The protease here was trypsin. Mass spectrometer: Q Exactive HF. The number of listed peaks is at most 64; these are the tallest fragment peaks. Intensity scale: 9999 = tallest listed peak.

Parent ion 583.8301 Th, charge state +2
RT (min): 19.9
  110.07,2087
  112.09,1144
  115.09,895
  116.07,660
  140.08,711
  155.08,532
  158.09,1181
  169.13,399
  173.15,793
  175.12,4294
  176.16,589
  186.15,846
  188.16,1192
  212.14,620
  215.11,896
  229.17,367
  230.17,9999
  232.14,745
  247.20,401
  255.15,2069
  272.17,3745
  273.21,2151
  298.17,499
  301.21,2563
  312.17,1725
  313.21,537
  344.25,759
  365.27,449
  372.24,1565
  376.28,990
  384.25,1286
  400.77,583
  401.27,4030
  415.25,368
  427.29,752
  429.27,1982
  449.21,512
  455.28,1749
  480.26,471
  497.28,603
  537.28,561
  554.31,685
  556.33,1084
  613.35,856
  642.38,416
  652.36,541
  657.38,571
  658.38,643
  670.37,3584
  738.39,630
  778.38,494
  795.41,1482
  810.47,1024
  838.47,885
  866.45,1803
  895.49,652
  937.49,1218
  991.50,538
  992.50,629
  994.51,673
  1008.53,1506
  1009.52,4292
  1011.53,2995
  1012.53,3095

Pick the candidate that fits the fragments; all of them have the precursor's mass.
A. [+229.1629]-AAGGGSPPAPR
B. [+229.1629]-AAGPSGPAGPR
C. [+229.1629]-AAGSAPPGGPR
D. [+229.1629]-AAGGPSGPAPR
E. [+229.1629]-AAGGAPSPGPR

Answer: B, [+229.1629]-AAGPSGPAGPR.

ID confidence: 99%
Matched peaks: 112.09 immonium R-NH3 | 155.08 int. GP | 158.09 y1-NH3 | 175.12 y1 | 230.17 cleaved tag | 255.15 y2-NH3 | 272.17 y2 | 273.21 a1 | 301.21 b1 | 312.17 y3-NH3 | 344.25 a2 | 372.24 b2 | 429.27 b3 | 480.26 y5-NH3 | 497.28 y5 | 537.28 y6-NH3 | 554.31 y6 | 613.35 b5 | 642.38 a6 | 652.36 b6-H2O | 670.37 b6 | 738.39 y8 | 778.38 y9-NH3 | 795.41 y9 | 810.47 a8 | 838.47 b8 | 866.45 y10 | 895.49 b9